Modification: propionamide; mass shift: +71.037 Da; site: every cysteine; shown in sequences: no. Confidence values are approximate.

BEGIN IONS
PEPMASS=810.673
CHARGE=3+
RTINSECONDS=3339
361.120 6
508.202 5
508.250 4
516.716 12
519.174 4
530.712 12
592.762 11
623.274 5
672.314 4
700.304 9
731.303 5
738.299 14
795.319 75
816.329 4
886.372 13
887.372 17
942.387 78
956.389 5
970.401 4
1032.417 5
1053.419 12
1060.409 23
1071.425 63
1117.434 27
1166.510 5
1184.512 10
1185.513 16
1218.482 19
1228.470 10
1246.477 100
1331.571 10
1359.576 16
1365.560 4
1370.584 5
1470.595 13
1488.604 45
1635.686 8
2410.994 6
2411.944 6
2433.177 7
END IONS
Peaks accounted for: 508.25 [y4] | 623.27 [y5 +D] | 738.30 [y6 +D] | 795.32 [y7 +G] | 942.39 [y8 +F] | 1071.43 [y9 +E] | 1184.51 [y10 +L] | 592.76 [y10(2+)] | 1370.58 [y12 +GE] | 700.30 [b7] | 886.37 [b9 +DA] | 1060.41 [b10 +C] | 530.71 [b10(2+)] | 1117.43 [b11 +G] | 1246.48 [b12 +E] | 1359.58 [b13 +L] | 1488.60 [b14 +E] | 1635.69 [b15 +F] | 1053.42 [y9-H2O] | 1166.51 [y10-H2O] | 1228.47 [b12-H2O] | 1470.60 [b14-H2O] | 672.31 [a7] | 1032.42 [a10] | 1218.48 [a12] | 1331.57 [a13] | 361.12 [int. DAC]
Candidate: GGGVHYEDACGELEFGDDETMK
Assignment confidence: 0.99
Modifications: only the fixed ones | Molecular formula: C101H148N26O40S2 | From protein: Sodium/calcium exchanger 2 (SLC8A2, Q9UPR5) | Order taken from the database: G1-E7, D8-A9, E19-K22

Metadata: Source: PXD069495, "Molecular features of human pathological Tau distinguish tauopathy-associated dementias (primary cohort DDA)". Sample origin: Homo sapiens. Protease: trypsin. MS instrument: timsTOF Pro.